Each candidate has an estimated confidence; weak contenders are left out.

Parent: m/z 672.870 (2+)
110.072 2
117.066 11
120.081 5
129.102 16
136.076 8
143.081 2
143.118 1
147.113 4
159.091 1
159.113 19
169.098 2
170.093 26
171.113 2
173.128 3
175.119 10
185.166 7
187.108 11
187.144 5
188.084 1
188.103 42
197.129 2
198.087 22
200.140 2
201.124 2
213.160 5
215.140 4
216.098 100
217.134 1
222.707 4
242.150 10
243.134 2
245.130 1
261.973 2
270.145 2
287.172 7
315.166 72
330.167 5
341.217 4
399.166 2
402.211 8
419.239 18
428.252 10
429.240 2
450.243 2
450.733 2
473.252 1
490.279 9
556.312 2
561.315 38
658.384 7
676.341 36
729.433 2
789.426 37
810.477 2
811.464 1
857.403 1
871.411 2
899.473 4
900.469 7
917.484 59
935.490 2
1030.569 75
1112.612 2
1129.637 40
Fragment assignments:
a1+ 117.066
F immonium 120.081
internal AA 143.081
internal AV-CO 143.118
internal AP 169.098
internal AV 171.113
y1+ 175.119
internal VI-CO 185.166
a2+ 188.103
b2-H2O+ 198.087
internal VI 213.160
b2+ 216.098
internal PF-CO 217.134
internal IQ 242.150
internal PF 245.130
a3+ 287.172
b3+ 315.166
internal VIQ 341.217
y3-NH3+ 402.211
y3+ 419.239
b4+ 428.252
y8-H2O++ 450.243
y8-NH3++ 450.733
y4-NH3+ 473.252
y4+ 490.279
b5+ 556.312
y5+ 561.315
y6+ 676.341
y7+ 789.426
y8-H2O+ 899.473
y8+ 917.484
y9+ 1030.569
y10-NH3+ 1112.612
y10+ 1129.637
Proposed sequence: [Carbamidomethyl]-SAVIQIDAAPFR (0.70) / something unlisted (0.30)
Precursor neutral mass: 1343.725 Da

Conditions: The analysed material came from Verticillium dahliae JR2. Protease: trypsin. MS/MS acquired on Q Exactive HF. The software merged each recognised isotope cluster into one peak at charge 1.